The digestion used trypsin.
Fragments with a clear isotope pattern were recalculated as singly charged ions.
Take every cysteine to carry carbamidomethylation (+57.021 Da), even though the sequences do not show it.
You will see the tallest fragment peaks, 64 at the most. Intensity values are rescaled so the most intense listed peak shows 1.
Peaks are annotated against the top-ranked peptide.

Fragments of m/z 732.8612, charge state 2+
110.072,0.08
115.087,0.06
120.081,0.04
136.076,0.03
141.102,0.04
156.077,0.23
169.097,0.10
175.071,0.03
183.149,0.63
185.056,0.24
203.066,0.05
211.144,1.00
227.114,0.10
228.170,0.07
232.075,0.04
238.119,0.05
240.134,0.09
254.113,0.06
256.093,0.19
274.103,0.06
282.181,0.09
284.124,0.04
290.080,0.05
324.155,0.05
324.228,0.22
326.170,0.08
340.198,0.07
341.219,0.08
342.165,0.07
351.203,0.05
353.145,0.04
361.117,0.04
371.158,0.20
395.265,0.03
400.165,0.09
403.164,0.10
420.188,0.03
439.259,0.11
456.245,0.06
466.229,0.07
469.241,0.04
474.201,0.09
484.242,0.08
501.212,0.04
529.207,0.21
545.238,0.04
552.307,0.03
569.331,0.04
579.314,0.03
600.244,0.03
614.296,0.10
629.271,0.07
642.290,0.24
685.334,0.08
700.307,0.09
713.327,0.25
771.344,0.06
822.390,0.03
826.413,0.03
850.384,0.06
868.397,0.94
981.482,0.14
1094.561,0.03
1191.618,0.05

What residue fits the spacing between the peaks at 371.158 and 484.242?
The residue mass of leucine or isoleucine (L/I) is 113.084, which matches the gap of 113.084.

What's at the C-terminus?
H, that is, histidine.

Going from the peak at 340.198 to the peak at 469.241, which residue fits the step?
The spacing of 129.043 matches glutamate (E), whose residue mass is 129.043.

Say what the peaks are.
156.077,y1
227.114,y2
340.198,y3
469.241,y4
629.271,y5
700.307,y6
771.344,y7
868.397,y8
981.482,y9
1094.561,y10
1191.618,y11
203.066,b2
274.103,b3
371.158,b4
484.242,b5
850.384,y8-H2O
185.056,b2-H2O
256.093,b3-H2O
353.145,b4-H2O
466.229,b5-H2O
579.314,b6-H2O
175.071,a2
456.245,a5
240.134,int. PAA
282.181,int. APL
324.228,int. PLL
361.117,int. ACE
395.265,int. APLL
400.165,int. PAAC
403.164,int. CEL
474.201,int. ACEL
529.207,int. PAACE
642.290,int. PAACEL
110.072,Imm-H

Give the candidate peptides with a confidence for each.
DSAPLLPAACELAH
Confidence: confident, 99%

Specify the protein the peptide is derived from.
DnaJ homolog subfamily C member 13 isoform X1 (LOC118265857, A0A9R0DP39, Spodoptera frugiperda), residues 1414 to 1427 (not unique: other genes encoding it, 2).

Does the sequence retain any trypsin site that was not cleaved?
There are none.

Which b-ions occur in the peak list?
b2, b3, b4 and b5.